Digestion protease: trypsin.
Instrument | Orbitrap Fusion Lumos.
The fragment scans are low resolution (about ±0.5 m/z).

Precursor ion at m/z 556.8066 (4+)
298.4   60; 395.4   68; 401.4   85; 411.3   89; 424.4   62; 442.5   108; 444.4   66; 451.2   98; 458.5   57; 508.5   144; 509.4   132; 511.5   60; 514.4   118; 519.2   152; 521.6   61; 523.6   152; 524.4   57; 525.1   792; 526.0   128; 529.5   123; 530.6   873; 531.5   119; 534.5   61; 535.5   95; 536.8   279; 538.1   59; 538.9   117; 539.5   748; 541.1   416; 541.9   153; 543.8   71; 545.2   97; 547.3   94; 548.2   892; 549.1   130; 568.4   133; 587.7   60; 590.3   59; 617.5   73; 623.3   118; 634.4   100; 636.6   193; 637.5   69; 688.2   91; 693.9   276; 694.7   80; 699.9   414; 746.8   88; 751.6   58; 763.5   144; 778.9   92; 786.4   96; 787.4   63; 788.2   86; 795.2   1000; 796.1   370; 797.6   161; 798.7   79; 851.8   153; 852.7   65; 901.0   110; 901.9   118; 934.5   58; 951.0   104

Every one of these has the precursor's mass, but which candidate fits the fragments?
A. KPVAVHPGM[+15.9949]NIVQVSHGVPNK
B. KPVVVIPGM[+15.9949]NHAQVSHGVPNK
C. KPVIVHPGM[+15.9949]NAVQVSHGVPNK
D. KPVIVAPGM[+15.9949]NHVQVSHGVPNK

Result: B, KPVVVIPGM[+15.9949]NHAQVSHGVPNK. Matched b and y ions: 11 for A, 21 for B, 10 for C and 10 for D.

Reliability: fairly confident
Peak labels: 795.2 is y(15)(2+), 530.6 is y(15)(3+), 636.6 is b(6), 851.8 is y(16)(2+), 519.2 is y(10)(2+), 523.6 is b(5), 568.4 is y(16)(3+), 514.4 is y(5), 623.3 is b(18)(3+), 901.0 is y(17)(2+), 951.0 is y(18)(2+), 634.4 is y(18)(3+) or y(6)-NH3, 746.8 is y(14)(2+), 637.5 is b(6) iso1, 424.4 is b(4), 587.7 is y(11)(2+), 524.4 is b(5) iso1